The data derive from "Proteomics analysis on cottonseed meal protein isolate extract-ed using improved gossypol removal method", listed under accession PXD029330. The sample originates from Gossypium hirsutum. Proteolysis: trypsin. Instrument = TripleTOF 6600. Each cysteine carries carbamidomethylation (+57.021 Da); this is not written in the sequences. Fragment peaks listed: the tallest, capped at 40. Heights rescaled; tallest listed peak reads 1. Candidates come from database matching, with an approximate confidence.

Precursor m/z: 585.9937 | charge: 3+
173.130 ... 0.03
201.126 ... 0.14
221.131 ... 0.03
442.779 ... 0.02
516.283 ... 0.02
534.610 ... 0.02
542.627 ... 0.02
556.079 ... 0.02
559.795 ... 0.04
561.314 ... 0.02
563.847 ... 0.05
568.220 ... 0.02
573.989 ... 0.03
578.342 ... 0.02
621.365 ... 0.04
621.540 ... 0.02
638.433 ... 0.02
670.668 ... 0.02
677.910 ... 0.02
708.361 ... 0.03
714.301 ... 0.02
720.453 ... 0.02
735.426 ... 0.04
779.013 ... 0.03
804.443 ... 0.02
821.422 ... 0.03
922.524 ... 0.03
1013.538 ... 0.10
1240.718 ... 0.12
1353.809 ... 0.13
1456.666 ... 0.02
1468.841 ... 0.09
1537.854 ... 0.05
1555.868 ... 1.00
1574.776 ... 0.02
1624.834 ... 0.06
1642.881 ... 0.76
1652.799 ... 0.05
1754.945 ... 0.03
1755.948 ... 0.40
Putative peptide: LSSDINIEFVPLRPR - 0.99
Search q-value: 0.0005
Protein match: 21 kDa seed protein (LOC107938173, A0A1U8MIX0)
Residues: 102-116
Species: Gossypium hirsutum
Order taken from the database: I7-E8, F9-R15
Fragment matches: 1555.868 -> y13; 1642.881 -> y14; 201.126 -> b2; 1353.809 -> y11; 1240.718 -> y10; 1468.841 -> y12; 1537.854 -> y13-H2O; 563.847 -> y9²⁺; 173.130 -> a2; 442.779 -> y7²⁺; 720.453 -> y6-NH3